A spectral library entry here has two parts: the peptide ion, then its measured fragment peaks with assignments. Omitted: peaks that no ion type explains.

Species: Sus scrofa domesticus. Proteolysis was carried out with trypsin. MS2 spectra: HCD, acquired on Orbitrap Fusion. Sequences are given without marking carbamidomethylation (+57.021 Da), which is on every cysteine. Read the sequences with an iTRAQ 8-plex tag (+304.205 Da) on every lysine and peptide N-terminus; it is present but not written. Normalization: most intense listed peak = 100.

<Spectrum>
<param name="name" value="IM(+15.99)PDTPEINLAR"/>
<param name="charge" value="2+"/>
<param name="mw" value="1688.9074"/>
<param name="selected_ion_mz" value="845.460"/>
<peaks>
<ion x="418.292" I="100.0" ann="b1"/>
<ion x="913.511" I="85.3" ann="y8"/>
<ion x="1125.591" I="69.4" ann="y10"/>
<ion x="1208.627" I="65.3" ann="y11-CH4SO"/>
<ion x="813.463" I="55.8" ann="p-CH4SO++"/>
<ion x="812.464" I="40.1" ann="y7"/>
<ion x="175.120" I="36.8" ann="y1"/>
<ion x="390.297" I="32.6" ann="a1"/>
<ion x="586.371" I="26.4" ann="y5"/>
<ion x="565.327" I="23.2" ann="b2"/>
<ion x="713.410" I="10.2" ann="b4-CH4SO"/>
<ion x="1028.541" I="9.7" ann="y9"/>
<ion x="1272.613" I="9.1" ann="y11"/>
<ion x="777.415" I="6.7" ann="b4"/>
<ion x="456.260" I="6.3" ann="y4-NH3"/>
<ion x="1040.551" I="6.2" ann="b7-CH4SO"/>
<ion x="473.280" I="6.1" ann="y4"/>
<ion x="896.492" I="5.8" ann="y8-NH3"/>
</peaks>
</Spectrum>
Probability: 0.99

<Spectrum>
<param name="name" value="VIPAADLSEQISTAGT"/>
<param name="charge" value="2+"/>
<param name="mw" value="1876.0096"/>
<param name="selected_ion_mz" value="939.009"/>
<peaks>
<ion x="517.360" I="100.0" ann="b2"/>
<ion x="404.276" I="73.5" ann="b1"/>
<ion x="871.516" I="48.5" ann="b6"/>
<ion x="355.161" I="21.7" ann="internal PAAD"/>
<ion x="984.600" I="20.3" ann="b7"/>
<ion x="230.113" I="14.9" ann="y3-H2O"/>
<ion x="159.077" I="14.3" ann="y2-H2O"/>
<ion x="756.489" I="12.6" ann="b5"/>
<ion x="1200.676" I="12.2" ann="b9"/>
<ion x="1328.731" I="11.9" ann="b10"/>
<ion x="685.448" I="10.4" ann="b4"/>
<ion x="217.082" I="10.0" ann="internal SE"/>
<ion x="1053.622" I="9.3" ann="b8-H2O"/>
<ion x="1071.634" I="9.0" ann="b8"/>
<ion x="171.077" I="8.6" ann="internal ST-H2O"/>
<ion x="468.244" I="8.4" ann="internal PAADL"/>
<ion x="345.142" I="8.3" ann="internal SEQ"/>
<ion x="489.365" I="8.1" ann="a2"/>
<ion x="240.098" I="7.7" ann="internal EQ-H2O"/>
<ion x="376.285" I="6.6" ann="a1"/>
<ion x="258.109" I="6.1" ann="internal EQ"/>
<ion x="418.194" I="5.2" ann="y5-H2O"/>
<ion x="189.088" I="5.1" ann="internal ST"/>
<ion x="173.092" I="5.0" ann="internal TA"/>
<ion x="129.066" I="4.8" ann="internal AG"/>
<ion x="331.160" I="4.5" ann="y4-H2O"/>
<ion x="199.072" I="4.0" ann="internal SE-H2O"/>
<ion x="201.121" I="3.8" ann="internal LS"/>
<ion x="240.133" I="3.6" ann="internal PAA"/>
</peaks>
</Spectrum>
Probability: 0.99

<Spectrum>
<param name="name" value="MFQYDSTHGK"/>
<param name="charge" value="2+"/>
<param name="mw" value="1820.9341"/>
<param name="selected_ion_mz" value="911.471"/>
<peaks>
<ion x="436.249" I="100.0" ann="b1"/>
<ion x="711.377" I="46.2" ann="b3"/>
<ion x="833.476" I="45.4" ann="y5"/>
<ion x="508.339" I="45.0" ann="y2"/>
<ion x="110.071" I="43.9" ann="Imm-H"/>
<ion x="583.313" I="34.4" ann="b2"/>
<ion x="989.478" I="28.9" ann="b5"/>
<ion x="451.315" I="26.8" ann="y1"/>
<ion x="1177.545" I="23.0" ann="b7"/>
<ion x="645.397" I="19.0" ann="y3"/>
<ion x="874.446" I="19.0" ann="b4"/>
<ion x="948.504" I="18.1" ann="y6"/>
<ion x="1159.546" I="17.0" ann="b7-H2O"/>
<ion x="408.255" I="15.1" ann="a1"/>
<ion x="1386.672" I="15.0" ann="y9"/>
<ion x="611.308" I="14.4" ann="y8-H2O++"/>
</peaks>
</Spectrum>
Probability: 0.99

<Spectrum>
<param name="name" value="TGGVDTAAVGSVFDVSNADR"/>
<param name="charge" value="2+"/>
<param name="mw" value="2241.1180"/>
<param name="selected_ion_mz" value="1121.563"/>
<peaks>
<ion x="661.327" I="100.0" ann="y6"/>
<ion x="175.119" I="72.2" ann="y1"/>
<ion x="734.394" I="44.7" ann="b5"/>
<ion x="1166.544" I="38.8" ann="y11"/>
<ion x="1508.734" I="30.8" ann="y15"/>
<ion x="977.515" I="30.0" ann="b8"/>
<ion x="520.300" I="29.6" ann="b3"/>
<ion x="406.256" I="24.3" ann="b1"/>
<ion x="906.484" I="20.2" ann="b7"/>
<ion x="619.370" I="18.1" ann="b4"/>
<ion x="591.372" I="17.7" ann="a4"/>
<ion x="1336.657" I="17.5" ann="y13"/>
<ion x="562.256" I="15.4" ann="y5"/>
<ion x="463.279" I="15.0" ann="b2"/>
<ion x="1265.616" I="14.9" ann="y12"/>
<ion x="835.442" I="14.4" ann="b6"/>
<ion x="1076.584" I="13.2" ann="b9"/>
<ion x="1407.686" I="13.0" ann="y14"/>
<ion x="923.425" I="13.0" ann="y8"/>
<ion x="1623.756" I="11.8" ann="y16"/>
<ion x="1112.564" I="11.6" ann="p-H2O++"/>
<ion x="1836.890" I="10.6" ann="y19"/>
<ion x="776.353" I="9.0" ann="y7"/>
<ion x="158.093" I="8.5" ann="y1-NH3"/>
<ion x="458.198" I="7.9" ann="y4-NH3"/>
<ion x="273.119" I="7.7" ann="y2-NH3"/>
<ion x="1109.534" I="7.5" ann="y10"/>
<ion x="475.225" I="6.7" ann="y4"/>
<ion x="888.478" I="6.6" ann="b7-H2O"/>
<ion x="361.182" I="6.3" ann="y3"/>
<ion x="759.321" I="6.1" ann="y7-NH3"/>
<ion x="244.129" I="6.0" ann="internal TAA"/>
<ion x="445.268" I="5.9" ann="b2-H2O"/>
<ion x="1022.496" I="5.4" ann="y9"/>
<ion x="716.386" I="5.4" ann="b5-H2O"/>
<ion x="290.147" I="5.2" ann="y2"/>
<ion x="817.435" I="5.1" ann="b6-H2O"/>
</peaks>
</Spectrum>
Probability: 0.99

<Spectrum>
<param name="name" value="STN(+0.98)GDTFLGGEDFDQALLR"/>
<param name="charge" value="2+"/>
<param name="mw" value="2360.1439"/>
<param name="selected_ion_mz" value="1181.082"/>
<peaks>
<ion x="608.315" I="100.0" ann="b3"/>
<ion x="600.384" I="91.0" ann="y5"/>
<ion x="862.480" I="48.1" ann="y7"/>
<ion x="392.239" I="40.2" ann="b1"/>
<ion x="175.119" I="39.6" ann="y1"/>
<ion x="1220.590" I="28.2" ann="y11"/>
<ion x="1753.840" I="25.6" ann="y16"/>
<ion x="780.365" I="22.1" ann="b5"/>
<ion x="1581.788" I="19.2" ann="y14"/>
<ion x="493.288" I="18.1" ann="b2"/>
<ion x="1333.670" I="13.4" ann="y12"/>
<ion x="475.275" I="12.2" ann="b2-H2O"/>
<ion x="1028.473" I="11.9" ann="b7"/>
<ion x="1141.558" I="11.5" ann="b8"/>
<ion x="977.505" I="10.9" ann="y8"/>
<ion x="1163.566" I="10.5" ann="y10"/>
<ion x="590.302" I="9.6" ann="b3-H2O"/>
<ion x="1172.571" I="9.1" ann="p-NH3++"/>
<ion x="583.359" I="8.8" ann="y5-NH3"/>
<ion x="1172.096" I="7.6" ann="p-H2O++"/>
<ion x="472.326" I="7.6" ann="y4"/>
<ion x="1868.836" I="7.1" ann="y17"/>
<ion x="881.405" I="6.7" ann="b6"/>
<ion x="1480.738" I="6.6" ann="y13"/>
<ion x="715.415" I="6.4" ann="y6"/>
<ion x="288.203" I="6.2" ann="y2"/>
<ion x="271.175" I="5.7" ann="y2-NH3"/>
<ion x="401.287" I="5.4" ann="y3"/>
<ion x="364.245" I="5.4" ann="a1"/>
<ion x="465.294" I="5.4" ann="a2"/>
<ion x="158.093" I="5.1" ann="y1-NH3"/>
<ion x="1010.471" I="4.9" ann="b7-H2O"/>
<ion x="1000.483" I="4.9" ann="a7"/>
<ion x="1499.659" I="4.3" ann="b12"/>
</peaks>
</Spectrum>
Probability: 0.99